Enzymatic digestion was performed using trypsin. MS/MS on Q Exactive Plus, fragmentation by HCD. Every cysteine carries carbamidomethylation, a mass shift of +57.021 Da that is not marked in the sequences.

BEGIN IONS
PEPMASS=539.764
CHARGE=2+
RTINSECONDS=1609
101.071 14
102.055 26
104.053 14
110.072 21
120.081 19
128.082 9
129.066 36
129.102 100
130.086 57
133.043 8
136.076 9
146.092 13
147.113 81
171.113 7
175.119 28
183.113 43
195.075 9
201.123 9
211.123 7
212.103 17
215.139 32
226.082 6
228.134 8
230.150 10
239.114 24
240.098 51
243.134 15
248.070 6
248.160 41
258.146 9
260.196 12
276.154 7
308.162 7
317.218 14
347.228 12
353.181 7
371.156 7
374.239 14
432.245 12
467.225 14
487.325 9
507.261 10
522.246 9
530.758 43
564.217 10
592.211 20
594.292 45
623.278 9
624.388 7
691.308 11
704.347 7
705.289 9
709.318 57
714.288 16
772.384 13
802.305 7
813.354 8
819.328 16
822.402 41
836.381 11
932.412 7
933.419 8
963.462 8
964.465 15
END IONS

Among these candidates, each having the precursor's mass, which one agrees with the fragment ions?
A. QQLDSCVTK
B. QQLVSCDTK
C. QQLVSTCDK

A; QQLDSCVTK.

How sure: 0.99
Ion assignments:
101.071  a1
129.102  y1-H2O
130.086  y1-NH3
133.043  imm(C(cam))
147.113  y1
183.113  internal-VT-H2O
201.123  internal-VT
230.150  y2-H2O
239.114  b2-H2O
240.098  b2-NH3
248.070  internal-SC
248.160  y2
347.228  y3
353.181  b3-NH3
467.225  b4-H2O
507.261  y4
530.758  parent-H2O 2+
594.292  y5
691.308  y6-H2O
709.318  y6
714.288  b6-H2O
813.354  b7-H2O
822.402  y7
932.412  b8
933.419  b8 isotope